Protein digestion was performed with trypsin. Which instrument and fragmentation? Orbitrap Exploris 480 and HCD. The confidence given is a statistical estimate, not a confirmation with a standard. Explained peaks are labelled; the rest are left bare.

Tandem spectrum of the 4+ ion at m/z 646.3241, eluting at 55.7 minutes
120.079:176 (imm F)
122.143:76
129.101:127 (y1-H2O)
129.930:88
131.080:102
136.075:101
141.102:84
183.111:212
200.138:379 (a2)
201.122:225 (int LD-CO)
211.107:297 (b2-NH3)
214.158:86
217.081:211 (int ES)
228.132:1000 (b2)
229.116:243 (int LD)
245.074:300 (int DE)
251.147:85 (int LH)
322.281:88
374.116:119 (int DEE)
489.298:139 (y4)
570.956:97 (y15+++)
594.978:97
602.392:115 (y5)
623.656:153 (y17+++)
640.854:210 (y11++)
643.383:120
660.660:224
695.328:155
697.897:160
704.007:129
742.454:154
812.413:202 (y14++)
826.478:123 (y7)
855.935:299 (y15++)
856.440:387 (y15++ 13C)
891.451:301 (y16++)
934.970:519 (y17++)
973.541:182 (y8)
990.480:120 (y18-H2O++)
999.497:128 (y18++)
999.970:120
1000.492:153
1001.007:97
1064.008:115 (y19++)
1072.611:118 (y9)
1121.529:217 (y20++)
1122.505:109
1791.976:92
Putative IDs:
#1 LNLDEESASDDLHAVFSHLLQTK, 99%
Modifications: none
Precursor error: +0.5 ppm
Share of listed intensity explained: 73%
Bonds covered: 14 of 22
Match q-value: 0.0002
Residues the ladder does not order: L1-N2, D10-L12, H13-A14, S17-H18, L20-K23